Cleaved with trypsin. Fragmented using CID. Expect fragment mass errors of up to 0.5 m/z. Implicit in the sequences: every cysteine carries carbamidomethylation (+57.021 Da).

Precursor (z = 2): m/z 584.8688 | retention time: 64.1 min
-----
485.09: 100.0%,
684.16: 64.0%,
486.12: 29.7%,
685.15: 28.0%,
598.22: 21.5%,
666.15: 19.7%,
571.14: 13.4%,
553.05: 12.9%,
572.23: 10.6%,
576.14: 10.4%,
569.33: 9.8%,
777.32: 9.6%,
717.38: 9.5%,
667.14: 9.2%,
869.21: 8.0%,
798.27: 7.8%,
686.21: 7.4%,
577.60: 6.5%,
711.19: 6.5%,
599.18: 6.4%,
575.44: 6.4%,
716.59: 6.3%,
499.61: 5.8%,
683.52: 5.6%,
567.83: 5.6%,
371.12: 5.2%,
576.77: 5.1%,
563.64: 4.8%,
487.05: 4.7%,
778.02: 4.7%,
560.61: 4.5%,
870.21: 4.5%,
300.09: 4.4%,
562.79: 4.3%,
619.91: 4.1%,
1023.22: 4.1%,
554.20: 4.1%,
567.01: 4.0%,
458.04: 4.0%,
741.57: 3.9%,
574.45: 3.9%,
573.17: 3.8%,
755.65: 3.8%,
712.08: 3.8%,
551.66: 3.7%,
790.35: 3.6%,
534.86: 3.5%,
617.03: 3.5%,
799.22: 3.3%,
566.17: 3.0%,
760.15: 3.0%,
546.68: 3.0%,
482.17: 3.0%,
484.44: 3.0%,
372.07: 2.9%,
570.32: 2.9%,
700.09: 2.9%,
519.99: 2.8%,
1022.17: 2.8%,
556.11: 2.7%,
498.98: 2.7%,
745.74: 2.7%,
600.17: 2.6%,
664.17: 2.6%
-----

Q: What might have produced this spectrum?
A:
1. SLVASLLPLQK (0.99)

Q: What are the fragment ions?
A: 485.09 is y4, 598.22 is y5, 711.19 is y6, 798.27 is y7, 869.21 is y8, 458.04 is b5, 571.14 is b6, 684.16 is b7, 553.05 is b6-H2O, 666.15 is b7-H2O, 486.12 is y4 isotope, 554.20 is b6-H2O isotope, 599.18 is y5 isotope, 667.14 is b7-H2O isotope, 685.15 is b7 isotope, 712.08 is y6 isotope, 799.22 is y7 isotope, 870.21 is y8 isotope

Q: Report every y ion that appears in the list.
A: y4, y5, y6, y7 and y8.

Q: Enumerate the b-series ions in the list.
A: b5, b6 and b7.

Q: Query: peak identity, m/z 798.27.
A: m/z 798.27 is y7: the last 7 residues (SLLPLQK), charge 1+.